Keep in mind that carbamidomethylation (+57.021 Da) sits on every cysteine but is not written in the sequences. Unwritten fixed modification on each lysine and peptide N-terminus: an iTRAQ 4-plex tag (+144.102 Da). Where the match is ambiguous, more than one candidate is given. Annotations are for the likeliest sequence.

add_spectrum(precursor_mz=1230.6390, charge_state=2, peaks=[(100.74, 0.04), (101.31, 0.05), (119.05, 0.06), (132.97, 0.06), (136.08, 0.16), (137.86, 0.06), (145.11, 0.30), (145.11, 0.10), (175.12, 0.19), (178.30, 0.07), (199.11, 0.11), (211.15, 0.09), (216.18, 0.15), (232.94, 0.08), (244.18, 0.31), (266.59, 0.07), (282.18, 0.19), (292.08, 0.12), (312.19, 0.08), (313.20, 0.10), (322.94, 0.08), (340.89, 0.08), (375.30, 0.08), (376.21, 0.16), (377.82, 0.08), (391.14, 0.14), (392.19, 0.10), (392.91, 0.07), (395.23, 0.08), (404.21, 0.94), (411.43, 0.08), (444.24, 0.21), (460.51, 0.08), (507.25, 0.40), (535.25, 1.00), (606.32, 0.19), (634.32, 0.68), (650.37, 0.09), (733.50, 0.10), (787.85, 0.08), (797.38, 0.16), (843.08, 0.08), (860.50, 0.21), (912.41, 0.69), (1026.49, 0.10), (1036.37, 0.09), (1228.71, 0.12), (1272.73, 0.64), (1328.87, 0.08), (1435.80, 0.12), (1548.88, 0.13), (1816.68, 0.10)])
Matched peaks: 136.08 (immonium Y); 145.11 (cleaved tag); 175.12 (y1); 199.11 (PT internal); 211.15 (PL internal); 216.18 (a1); 244.18 (b1); 282.18 (PLA internal); 292.08 (CM internal); 312.19 (PTL internal); 376.21 (a2); 391.14 (CMV internal); 392.19 (y3-17); 404.21 (b2); 507.25 (a3); 535.25 (b3); 606.32 (a4); 634.32 (b4); 650.37 (y6); 797.38 (b5); 860.50 (y8); 912.41 (b6); 1272.73 (y12); 1435.80 (y13); 1548.88 (y14)
Candidates:
1) VCMVYDLYPTLTPLAVAYAR [99%]
Chemical formula: C111[13C]3H178N25[15N]O30S2
Error: -3.3 ppm
Matched intensity: 76%
Bond coverage: 11 of 19
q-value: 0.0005
Protein: Bifunctional purine biosynthesis protein ATIC (Atic, Q9CWJ9)
Precursor neutral mass: 2459.263 Da
Order not shown by the fragments: P9-T12, P13-L14, A15-A19

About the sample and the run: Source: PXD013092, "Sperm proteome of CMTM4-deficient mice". The sample was obtained from Mus musculus. The sample: material: sperm; itraq mix: Cmtm4 knockout and wild type. The protease used was trypsin. Acquisition instrument: Q Exactive.